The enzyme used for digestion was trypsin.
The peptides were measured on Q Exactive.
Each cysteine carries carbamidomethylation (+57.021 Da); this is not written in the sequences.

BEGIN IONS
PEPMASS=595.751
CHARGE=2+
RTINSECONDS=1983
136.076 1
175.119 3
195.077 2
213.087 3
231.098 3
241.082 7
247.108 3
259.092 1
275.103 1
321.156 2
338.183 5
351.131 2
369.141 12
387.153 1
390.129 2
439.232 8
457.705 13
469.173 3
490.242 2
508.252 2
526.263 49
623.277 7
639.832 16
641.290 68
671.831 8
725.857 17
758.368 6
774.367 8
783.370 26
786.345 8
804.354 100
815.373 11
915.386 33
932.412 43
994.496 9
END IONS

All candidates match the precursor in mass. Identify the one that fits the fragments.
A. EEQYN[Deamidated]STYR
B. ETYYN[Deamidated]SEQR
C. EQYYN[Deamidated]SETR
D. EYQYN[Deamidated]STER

Final answer: A, EEQYN[Deamidated]STYR. How many b and y ions does each candidate match? 9 for A, 2 for B, 1 for C and 1 for D.

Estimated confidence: very high, 99%
Peaks accounted for:
175.12	y(1) +R
338.18	y(2) +Y
439.23	y(3) +T
526.26	y(4) +S
641.29	y(5) +N[Deamidated]
804.35	y(6) +Y
932.41	y(7) +Q
259.09	b(2) +EE
387.15	b(3) +Q
321.16	y(2)-17
508.25	y(4)-18
623.28	y(5)-18
786.35	y(6)-18
915.39	y(7)-17
457.71	y(7)-18(2+)
241.08	b(2)-18
369.14	b(3)-18
231.10	a(2)
136.08	imm. Y